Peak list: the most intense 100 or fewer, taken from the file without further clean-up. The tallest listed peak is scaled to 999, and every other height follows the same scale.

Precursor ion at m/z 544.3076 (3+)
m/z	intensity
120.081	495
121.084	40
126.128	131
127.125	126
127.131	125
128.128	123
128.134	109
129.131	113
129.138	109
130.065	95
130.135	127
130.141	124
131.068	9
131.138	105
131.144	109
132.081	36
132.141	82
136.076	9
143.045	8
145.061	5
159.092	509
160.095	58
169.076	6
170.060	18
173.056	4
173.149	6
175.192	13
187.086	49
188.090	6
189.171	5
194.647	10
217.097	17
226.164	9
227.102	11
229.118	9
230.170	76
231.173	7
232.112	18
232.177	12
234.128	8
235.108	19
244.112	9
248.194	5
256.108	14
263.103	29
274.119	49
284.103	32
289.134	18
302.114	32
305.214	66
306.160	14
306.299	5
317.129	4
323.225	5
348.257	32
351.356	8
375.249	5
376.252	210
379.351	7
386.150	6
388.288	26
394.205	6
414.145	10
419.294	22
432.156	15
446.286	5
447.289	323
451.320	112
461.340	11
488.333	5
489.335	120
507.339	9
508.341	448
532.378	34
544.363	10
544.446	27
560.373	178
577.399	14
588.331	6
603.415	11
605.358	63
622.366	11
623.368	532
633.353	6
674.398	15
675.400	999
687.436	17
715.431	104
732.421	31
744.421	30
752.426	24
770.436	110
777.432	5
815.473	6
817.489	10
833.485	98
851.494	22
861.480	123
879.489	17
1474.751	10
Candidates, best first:
1) (+304.21)-AAIDWFDGK(+304.21) - almost certain
Modified residues: a TMTpro tag on the N-terminus and a TMTpro tag on K9
Mass error: -0.1 ppm
Bonds covered: 8 of 8
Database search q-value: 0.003
Order not shown by the fragments: none
Marked peaks:
* 675.400 = b4
* 623.368 = y3
* 159.092 = immonium W
* 120.081 = immonium F
* 508.341 = y2
* 447.289 = b2
* 376.252 = b1
* 560.373 = b3
* 126.128 = reporter
* 130.135 = reporter
* 127.125 = reporter
* 127.131 = reporter
* 130.141 = reporter
* 861.480 = b5
* 128.128 = reporter
* 129.131 = reporter
* 451.320 = y1
* 770.436 = y4
* 131.144 = reporter
* 128.134 = reporter
* 129.138 = reporter
* 131.138 = reporter
* 833.485 = a5
* 132.141 = reporter
* 305.214 = cleaved tag
* 605.358 = y3-H2O
* 160.095 = immonium W iso1
* 274.119 = internal DW-CO
* 121.084 = immonium F iso1
* 532.378 = a3
* 302.114 = internal DW
* 348.257 = a1
* 263.103 = internal FD
* 752.426 = y4-H2O
* 419.294 = a2
* 235.108 = internal FD-CO
* 229.118 = internal ID
* 226.164 = y1(2+)
* 145.061 = internal DG-CO
* 173.056 = internal DG

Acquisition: Sample from Mus musculus. The digest was prepared with trypsin. Run on Orbitrap Fusion Lumos.